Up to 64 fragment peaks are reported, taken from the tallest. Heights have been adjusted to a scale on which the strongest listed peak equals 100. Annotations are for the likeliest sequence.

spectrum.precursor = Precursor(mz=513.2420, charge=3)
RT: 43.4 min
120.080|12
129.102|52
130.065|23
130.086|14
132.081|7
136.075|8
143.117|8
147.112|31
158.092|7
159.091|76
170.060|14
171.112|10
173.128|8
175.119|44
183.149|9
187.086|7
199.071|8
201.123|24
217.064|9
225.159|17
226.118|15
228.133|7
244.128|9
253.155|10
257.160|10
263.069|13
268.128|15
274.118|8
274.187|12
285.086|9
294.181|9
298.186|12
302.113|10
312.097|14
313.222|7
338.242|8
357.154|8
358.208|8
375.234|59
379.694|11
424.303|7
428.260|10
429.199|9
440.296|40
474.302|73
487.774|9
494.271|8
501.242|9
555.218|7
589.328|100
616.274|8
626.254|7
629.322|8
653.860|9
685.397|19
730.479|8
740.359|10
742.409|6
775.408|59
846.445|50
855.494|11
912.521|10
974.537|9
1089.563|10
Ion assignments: 175.119 -> y1, 274.187 -> y2, 375.234 -> y3, 474.302 -> y4, 589.328 -> y5, 775.408 -> y6, 846.445 -> y7, 974.537 -> y8, 487.774 -> y8^2, 1089.563 -> y9, 263.069 -> b2, 158.092 -> y1-NH3, 257.160 -> y2-NH3, 358.208 -> y3-NH3, 379.694 -> y6-NH3^2, 629.322 -> y10-H2O^2, 199.071 -> b2-CH4SO, 173.128 -> int VT-CO, 201.123 -> int VT, 244.128 -> int DK, 274.118 -> int DW-CO, 302.113 -> int DW, 501.242 -> int WDKA, 159.091 -> immonium W
Best hit: M(ox)DWDKAWDVTVR
Probability correct: 0.99
PTMs: oxidation on M1; Elemental formula: C68H100N18O21S; Intensity explained: 56%; Protein's organism: Homo sapiens; Observed mass: 1536.704 Da

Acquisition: The specimen is from Homo sapiens. Sample conditions: clinical group: histologically normal; time: fetal; material: heart; extract: basic reversed-phase peptide fractionation; method: basic reversed-phase fractionation, LTQ Orbitrap Elite; fraction: 08. The enzyme used for digestion was trypsin. The fragmentation method was HCD.